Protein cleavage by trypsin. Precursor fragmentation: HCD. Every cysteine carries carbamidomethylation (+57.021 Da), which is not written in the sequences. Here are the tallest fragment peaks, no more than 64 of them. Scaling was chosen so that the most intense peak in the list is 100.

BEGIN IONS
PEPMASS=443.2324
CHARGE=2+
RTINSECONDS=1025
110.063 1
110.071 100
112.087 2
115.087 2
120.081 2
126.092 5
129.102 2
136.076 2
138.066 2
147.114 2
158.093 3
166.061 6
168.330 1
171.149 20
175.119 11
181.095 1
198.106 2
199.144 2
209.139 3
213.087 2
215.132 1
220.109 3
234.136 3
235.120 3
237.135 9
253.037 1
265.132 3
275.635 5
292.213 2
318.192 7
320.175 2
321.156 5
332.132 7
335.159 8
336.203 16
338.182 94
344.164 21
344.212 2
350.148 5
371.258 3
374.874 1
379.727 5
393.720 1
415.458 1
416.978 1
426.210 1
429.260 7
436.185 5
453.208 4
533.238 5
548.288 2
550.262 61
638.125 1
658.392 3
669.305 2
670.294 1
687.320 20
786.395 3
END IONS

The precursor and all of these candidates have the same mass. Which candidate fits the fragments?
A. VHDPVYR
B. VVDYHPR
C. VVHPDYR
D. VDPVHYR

C (VVHPDYR).

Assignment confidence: firm
Annotated peaks: y1 = 175.119 | y2 = 338.182 | y3 = 453.208 | y4 = 550.262 | y4^2 = 275.635 | y5 = 687.320 | y5^2 = 344.164 | y6 = 786.395 | b2 = 199.144 | b3 = 336.203 | b5 = 548.288 | y1-NH3 = 158.093 | y2-NH3 = 321.156 | y3-NH3 = 436.185 | y4-NH3 = 533.238 | y5-H2O = 669.305 | y5-NH3 = 670.294 | y5-H2O^2 = 335.159 | b3-H2O = 318.192 | a2 = 171.149 | internal VH-CO = 209.139 | internal PD = 213.087 | internal HP = 235.120 | internal VH = 237.135 | internal HPD = 350.148 | immonium H = 110.071 | immonium R-NH3 = 112.087 | immonium Y = 136.076